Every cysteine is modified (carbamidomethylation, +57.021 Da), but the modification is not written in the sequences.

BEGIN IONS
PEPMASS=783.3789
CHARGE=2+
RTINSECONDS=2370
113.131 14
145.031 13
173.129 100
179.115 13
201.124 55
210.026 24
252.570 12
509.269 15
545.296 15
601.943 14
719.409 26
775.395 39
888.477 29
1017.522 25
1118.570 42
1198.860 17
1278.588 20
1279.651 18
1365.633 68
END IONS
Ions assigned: 173.129 is a2 | 1365.633 is y11 | 201.124 is b2 | 1118.570 is y9 | 775.395 is y6 | 888.477 is y7 | 1017.522 is y8 | 509.269 is y8(2+)
Potential peptides:
#1 TVSCTELTEEQLR	very high
Monoisotopic mass: 1564.7403 Da
Bonds covered: 5 of 12
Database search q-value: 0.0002

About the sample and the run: Digested with trypsin. Instrument and fragmentation method: Q Exactive, HCD.